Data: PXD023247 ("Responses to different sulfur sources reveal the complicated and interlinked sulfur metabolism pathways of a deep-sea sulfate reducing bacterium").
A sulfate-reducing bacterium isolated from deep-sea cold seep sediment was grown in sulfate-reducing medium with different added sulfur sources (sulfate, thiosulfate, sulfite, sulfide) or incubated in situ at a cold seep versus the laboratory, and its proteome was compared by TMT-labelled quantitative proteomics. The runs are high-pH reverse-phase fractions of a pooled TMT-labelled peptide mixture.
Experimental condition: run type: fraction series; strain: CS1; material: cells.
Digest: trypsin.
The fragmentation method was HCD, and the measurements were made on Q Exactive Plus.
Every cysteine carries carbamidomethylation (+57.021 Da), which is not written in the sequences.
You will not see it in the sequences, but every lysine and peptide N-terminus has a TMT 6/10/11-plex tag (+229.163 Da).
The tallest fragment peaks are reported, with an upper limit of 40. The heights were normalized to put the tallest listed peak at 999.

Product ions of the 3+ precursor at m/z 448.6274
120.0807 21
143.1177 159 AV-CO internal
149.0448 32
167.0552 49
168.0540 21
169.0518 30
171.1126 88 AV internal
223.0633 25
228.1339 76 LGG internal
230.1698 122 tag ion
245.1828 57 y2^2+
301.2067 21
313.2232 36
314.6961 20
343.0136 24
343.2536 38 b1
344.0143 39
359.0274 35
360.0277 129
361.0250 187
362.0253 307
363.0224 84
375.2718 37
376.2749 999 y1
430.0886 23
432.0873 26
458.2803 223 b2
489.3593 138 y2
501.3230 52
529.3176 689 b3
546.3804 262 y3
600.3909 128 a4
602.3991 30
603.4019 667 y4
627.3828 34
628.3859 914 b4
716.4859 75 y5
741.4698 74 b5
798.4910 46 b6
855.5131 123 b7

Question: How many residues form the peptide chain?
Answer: It has 9 residues.

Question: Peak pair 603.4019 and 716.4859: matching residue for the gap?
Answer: gap=113.0840; residue=leucine or isoleucine (L/I); residue mass=113.0841

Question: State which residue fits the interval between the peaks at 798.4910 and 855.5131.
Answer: A residue mass of 57.0215, that of glycine (G), matches the observed gap of 57.0221.

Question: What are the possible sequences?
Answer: LN(deam)AVLGGIK
Posterior probability: 0.99

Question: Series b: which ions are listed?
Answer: b1, b2, b3, b4, b5, b6 and b7.

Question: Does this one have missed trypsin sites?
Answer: The peptide contains none.

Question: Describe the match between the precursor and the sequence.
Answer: +1.0 ppm, based on a calculated m/z of 448.6269.

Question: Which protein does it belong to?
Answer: Small ribosomal subunit protein uS2 (rpsB, A0A6P1ZKW0), residues 144 to 152.